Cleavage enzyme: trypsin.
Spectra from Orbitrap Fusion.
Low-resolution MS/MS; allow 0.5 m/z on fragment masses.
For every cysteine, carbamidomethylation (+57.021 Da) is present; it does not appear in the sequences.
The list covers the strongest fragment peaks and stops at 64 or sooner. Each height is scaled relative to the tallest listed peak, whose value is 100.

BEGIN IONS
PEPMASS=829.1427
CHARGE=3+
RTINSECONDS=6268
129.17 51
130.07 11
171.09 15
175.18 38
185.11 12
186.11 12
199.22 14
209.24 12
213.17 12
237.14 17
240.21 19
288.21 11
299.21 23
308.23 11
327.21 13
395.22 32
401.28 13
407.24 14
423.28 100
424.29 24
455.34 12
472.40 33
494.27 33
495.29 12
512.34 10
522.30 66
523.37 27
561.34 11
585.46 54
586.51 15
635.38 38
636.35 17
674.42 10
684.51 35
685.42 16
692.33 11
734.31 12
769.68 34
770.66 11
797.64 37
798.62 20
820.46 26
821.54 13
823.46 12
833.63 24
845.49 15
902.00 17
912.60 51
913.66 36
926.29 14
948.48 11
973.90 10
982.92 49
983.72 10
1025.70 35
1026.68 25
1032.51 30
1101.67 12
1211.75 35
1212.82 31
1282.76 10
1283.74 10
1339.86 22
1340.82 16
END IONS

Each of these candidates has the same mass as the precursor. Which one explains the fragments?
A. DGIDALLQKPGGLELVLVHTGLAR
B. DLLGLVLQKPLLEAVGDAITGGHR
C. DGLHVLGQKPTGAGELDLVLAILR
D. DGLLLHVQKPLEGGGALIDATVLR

Candidate C.

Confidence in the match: very high
Interpreted peaks:
423.28  b4
522.30  b5
585.46  y5
912.60  y8
982.92  y19^2
175.18  y1
635.38  b6
797.64  y7
913.66  y8 isotope
684.51  y6
1025.70  y9
1211.75  y11
769.68  y15^2
494.27  a5
472.40  y4
395.22  a4
1212.82  y11 isotope
1032.51  y20^2
820.46  b8
1026.68  y9 isotope
424.29  b4 isotope
833.63  y16^2
1339.86  y13
798.62  y7 isotope
636.35  b6 isotope
1340.82  y13 isotope
685.42  y6 isotope
586.51  y5 isotope
926.29  y18^2
401.28  y3
821.54  b8 isotope
734.31  y21^3
823.46  precursor-H2O^3
455.34  y4-NH3
692.33  b7
288.21  y2
948.48  b9
674.42  b7-H2O
1282.76  y12